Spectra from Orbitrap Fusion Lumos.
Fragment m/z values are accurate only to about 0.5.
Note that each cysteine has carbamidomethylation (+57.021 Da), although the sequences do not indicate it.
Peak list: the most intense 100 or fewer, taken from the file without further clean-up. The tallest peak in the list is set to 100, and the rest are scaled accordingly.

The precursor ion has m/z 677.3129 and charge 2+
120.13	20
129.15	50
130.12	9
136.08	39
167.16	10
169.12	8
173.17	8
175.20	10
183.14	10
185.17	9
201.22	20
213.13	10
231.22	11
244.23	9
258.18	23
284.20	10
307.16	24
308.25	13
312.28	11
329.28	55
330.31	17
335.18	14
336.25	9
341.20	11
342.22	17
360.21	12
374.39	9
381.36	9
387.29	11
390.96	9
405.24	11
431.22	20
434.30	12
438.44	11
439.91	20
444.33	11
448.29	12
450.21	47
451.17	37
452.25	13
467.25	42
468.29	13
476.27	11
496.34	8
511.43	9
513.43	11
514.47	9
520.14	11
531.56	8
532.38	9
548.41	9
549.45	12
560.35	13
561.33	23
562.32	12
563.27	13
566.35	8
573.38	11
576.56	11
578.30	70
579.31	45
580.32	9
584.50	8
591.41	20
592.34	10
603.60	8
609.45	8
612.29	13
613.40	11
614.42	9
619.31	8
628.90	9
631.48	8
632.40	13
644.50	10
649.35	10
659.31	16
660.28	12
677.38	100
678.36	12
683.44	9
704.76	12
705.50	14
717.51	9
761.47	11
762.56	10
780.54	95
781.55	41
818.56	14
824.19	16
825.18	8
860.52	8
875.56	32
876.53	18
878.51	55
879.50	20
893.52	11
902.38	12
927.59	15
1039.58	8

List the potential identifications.
GAEAFPATLS[Phospho]PGR
Estimated probability: 0.98

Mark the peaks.
780.54 -> y8-H3PO4, 329.28 -> y3, 878.51 -> y8, 129.15 -> b2, 258.18 -> b3, 439.91 -> y8^2, 879.50 -> y8 iso1, 120.13 -> F immonium, 927.59 -> y9-H3PO4 or b10-H3PO4, 448.29 -> a5, 476.27 -> b5, 573.38 -> b6, 312.28 -> y3-NH3, 175.20 -> y1, 683.44 -> y7-H3PO4, 511.43 -> y5-H3PO4, 609.45 -> y5, 496.34 -> y4, 860.52 -> y8-H2O

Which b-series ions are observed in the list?
b2, b3, b5 and b6.

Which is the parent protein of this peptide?
Serine/threonine-protein kinase LMTK1 (AATK, Q6ZMQ8), residues 486 to 498.